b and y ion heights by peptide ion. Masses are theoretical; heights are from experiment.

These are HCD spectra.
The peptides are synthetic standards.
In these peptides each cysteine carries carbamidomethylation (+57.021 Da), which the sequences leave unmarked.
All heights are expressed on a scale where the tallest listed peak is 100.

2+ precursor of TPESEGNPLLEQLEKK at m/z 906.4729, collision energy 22
147.1128 Th, 15 = y1;
199.1077 Th, 10 = b2;
275.2078 Th, 44 = y2;
328.1503 Th, 12 = b3;
404.2504 Th, 12 = y3;
415.1823 Th, 8 = b4;
517.3344 Th, 12 = y4;
544.2249 Th, 33 = b5;
601.2464 Th, 6 = b6;
645.3930 Th, 31 = y5;
715.2893 Th, 54 = b7;
742.9014 Th, 33 = y13++;
774.4356 Th, 33 = y6;
807.4227 Th, 100 = y14++;
833.4202 Th, 4 = b15++;
855.9491 Th, 52 = y15++;
887.5197 Th, 23 = y7;
925.4261 Th, 12 = b9;
1038.5103 Th, 21 = b10;
1097.6565 Th, 75 = y9;
1167.5529 Th, 23 = b11;
1211.6995 Th, 8 = y10;
1268.7208 Th, 40 = y11;
1295.6113 Th, 10 = b12;
1397.7634 Th, 8 = y12;
1408.6954 Th, 10 = b13;
1484.7955 Th, 12 = y13;
1537.7380 Th, 25 = b14;
1613.8381 Th, 8 = y14;
1665.8330 Th, 12 = b15

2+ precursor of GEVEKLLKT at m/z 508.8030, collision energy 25
120.0655 Th, 17 = y1;
187.0713 Th, 70 = b2;
248.1605 Th, 42 = y2;
286.1397 Th, 23 = b3;
361.2445 Th, 8 = y3;
366.2367 Th, 2 = y6++;
415.1823 Th, 16 = b4;
415.7709 Th, 81 = y7++;
449.2738 Th, 33 = b8++;
474.3286 Th, 12 = y4;
480.2922 Th, 10 = y8++;
543.2773 Th, 6 = b5;
602.4236 Th, 25 = y5;
656.3614 Th, 29 = b6;
731.4662 Th, 53 = y6;
769.4454 Th, 100 = b7;
830.5346 Th, 51 = y7;
897.5404 Th, 11 = b8

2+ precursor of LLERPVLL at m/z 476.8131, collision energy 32
132.1019 Th, 31 = y1;
227.1754 Th, 18 = b2;
245.1860 Th, 17 = y2;
305.1896 Th, 7 = b5++;
354.7238 Th, 4 = b6++;
411.2658 Th, 2 = b7++;
441.3072 Th, 3 = y4;
512.3191 Th, 12 = b4;
597.4083 Th, 12 = y5;
609.3719 Th, 2 = b5;
708.4403 Th, 85 = b6;
726.4509 Th, 100 = y6;
821.5244 Th, 37 = b7;
839.5349 Th, 47 = y7

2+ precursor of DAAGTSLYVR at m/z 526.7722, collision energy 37
175.1190 Th, 28 = y1;
187.0713 Th, 100 = b2;
258.1085 Th, 12 = b3;
274.1874 Th, 9 = y2;
315.1299 Th, 5 = b4;
437.2507 Th, 31 = y3;
550.3348 Th, 25 = y4;
637.3668 Th, 54 = y5;
738.4145 Th, 27 = y6;
795.4359 Th, 99 = y7;
866.4730 Th, 61 = y8

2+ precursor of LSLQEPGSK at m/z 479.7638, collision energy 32
147.1128 Th, 4 = y1;
201.1234 Th, 24 = b2;
234.1448 Th, 4 = y2;
291.1663 Th, 6 = y3;
379.7058 Th, 6 = y7++;
388.2191 Th, 100 = y4;
517.2617 Th, 22 = y5;
571.3086 Th, 9 = b5;
645.3203 Th, 31 = y6;
758.4043 Th, 40 = y7;
845.4363 Th, 57 = y8

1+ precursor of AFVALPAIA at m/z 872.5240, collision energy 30
203.1390 Th, 21 = y2;
219.1128 Th, 17 = b2;
318.1812 Th, 86 = b3;
371.2289 Th, 100 = y4;
389.2183 Th, 86 = b4;
484.3130 Th, 9 = y5;
502.3024 Th, 23 = b5;
599.3552 Th, 8 = b6;
670.3923 Th, 12 = b7

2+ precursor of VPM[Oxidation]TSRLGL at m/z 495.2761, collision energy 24
197.1284 Th, 3 = b2;
397.2155 Th, 4 = y7++;
429.7287 Th, 1 = b8++;
445.7419 Th, 100 = y8++;
545.3406 Th, 2 = y5;
646.3882 Th, 5 = y6;
793.4236 Th, 8 = y7;
890.4764 Th, 3 = y8

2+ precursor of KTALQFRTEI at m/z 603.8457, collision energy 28
132.1019 Th, 4 = y1;
230.1499 Th, 21 = b2;
301.1870 Th, 9 = b3;
362.1922 Th, 3 = y3;
414.2711 Th, 12 = b4;
423.2532 Th, 4 = b7++;
453.7558 Th, 1 = y7++;
473.7771 Th, 4 = b8++;
518.2933 Th, 12 = y4;
538.2984 Th, 46 = b9++;
539.7982 Th, 3 = y9++;
542.3297 Th, 6 = b5;
665.3617 Th, 37 = y5;
689.3981 Th, 4 = b6;
793.4203 Th, 49 = y6;
845.4992 Th, 4 = b7;
906.5043 Th, 33 = y7;
946.5469 Th, 1 = b8;
977.5414 Th, 85 = y8;
1078.5891 Th, 100 = y9

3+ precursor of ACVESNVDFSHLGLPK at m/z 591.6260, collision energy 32
147.1128 Th, 8 = y1;
232.0750 Th, 100 = b2;
244.1656 Th, 73 = y2;
332.7107 Th, 4 = y6++;
357.2496 Th, 4 = y3;
376.2267 Th, 2 = y7++;
414.2711 Th, 19 = y4;
449.7609 Th, 7 = y8++;
460.1860 Th, 2 = b4;
507.2744 Th, 8 = y9++;
527.3552 Th, 14 = y5;
556.8086 Th, 10 = y10++;
613.8300 Th, 10 = y11++;
657.3461 Th, 32 = y12++;
664.4141 Th, 13 = y6;
721.8674 Th, 30 = y13++;
751.4461 Th, 25 = y7;
771.4016 Th, 24 = y14++;
898.5145 Th, 23 = y8;
1013.5414 Th, 63 = y9;
1112.6099 Th, 15 = y10;
1226.6528 Th, 6 = y11;
1313.6848 Th, 12 = y12;
1442.7274 Th, 1 = y13

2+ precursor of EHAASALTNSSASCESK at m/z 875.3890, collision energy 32
234.1448 Th, 31 = y2;
267.1088 Th, 100 = b2;
338.1459 Th, 64 = b3;
409.1830 Th, 29 = b4;
567.2521 Th, 21 = b6;
610.2501 Th, 33 = y5;
810.8677 Th, 14 = y16++;
855.3513 Th, 29 = y8;
969.3942 Th, 29 = y9;
1070.4419 Th, 33 = y10;
1183.5260 Th, 18 = y11;
1254.5631 Th, 24 = y12;
1341.5951 Th, 28 = y13;
1412.6322 Th, 20 = y14;
1483.6693 Th, 36 = y15